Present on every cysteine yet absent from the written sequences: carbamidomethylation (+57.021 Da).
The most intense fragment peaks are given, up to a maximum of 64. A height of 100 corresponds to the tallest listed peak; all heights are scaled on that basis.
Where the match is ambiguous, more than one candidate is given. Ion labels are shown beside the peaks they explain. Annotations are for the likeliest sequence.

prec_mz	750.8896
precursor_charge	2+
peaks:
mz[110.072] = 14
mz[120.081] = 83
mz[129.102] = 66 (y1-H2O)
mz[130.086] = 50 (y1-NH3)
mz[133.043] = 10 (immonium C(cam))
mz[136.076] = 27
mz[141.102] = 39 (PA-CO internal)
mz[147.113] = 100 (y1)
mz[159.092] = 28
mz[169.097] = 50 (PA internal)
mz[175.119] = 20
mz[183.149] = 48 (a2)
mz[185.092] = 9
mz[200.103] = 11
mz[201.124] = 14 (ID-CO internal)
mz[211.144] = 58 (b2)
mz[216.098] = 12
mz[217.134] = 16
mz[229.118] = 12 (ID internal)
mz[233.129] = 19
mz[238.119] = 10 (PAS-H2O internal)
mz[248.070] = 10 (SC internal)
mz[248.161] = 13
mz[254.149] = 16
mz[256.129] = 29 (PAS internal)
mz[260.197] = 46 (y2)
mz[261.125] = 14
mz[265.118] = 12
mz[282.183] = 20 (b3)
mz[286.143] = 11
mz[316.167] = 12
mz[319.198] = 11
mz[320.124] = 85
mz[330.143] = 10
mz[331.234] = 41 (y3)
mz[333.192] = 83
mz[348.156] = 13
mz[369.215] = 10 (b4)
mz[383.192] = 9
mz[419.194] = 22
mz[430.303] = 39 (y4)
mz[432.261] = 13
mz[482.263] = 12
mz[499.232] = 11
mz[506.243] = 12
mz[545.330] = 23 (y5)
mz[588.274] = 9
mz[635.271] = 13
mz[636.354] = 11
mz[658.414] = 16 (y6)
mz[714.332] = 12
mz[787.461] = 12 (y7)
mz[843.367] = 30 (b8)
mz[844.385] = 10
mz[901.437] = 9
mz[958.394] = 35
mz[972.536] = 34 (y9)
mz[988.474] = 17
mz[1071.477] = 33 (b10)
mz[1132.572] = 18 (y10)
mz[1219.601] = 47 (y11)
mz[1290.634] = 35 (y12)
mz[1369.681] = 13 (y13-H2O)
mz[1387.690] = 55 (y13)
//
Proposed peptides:
1. LPASCGQEIDVAIK - almost certain, 99%
Modifications: only the fixed ones
Elemental formula: C64H109N17O22S
Cleavages seen: 12 of 13
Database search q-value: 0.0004
Measured neutral mass: 1499.765 Da
Residues whose order the peaks leave open: G6-Q7

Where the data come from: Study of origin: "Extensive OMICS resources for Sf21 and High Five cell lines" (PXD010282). Species in the dataset: Spodoptera frugiperda and Trichoplusia ni. The sample: strain: Sf21; material: cells; extract: tryptic peptides, high pH reversed-phase prefractionated; method: MaxQuant Andromeda peak list, HCD FTMS. Digestion enzyme: trypsin. Where isotope peaks gave a fragment's charge, it was converted to its singly charged m/z.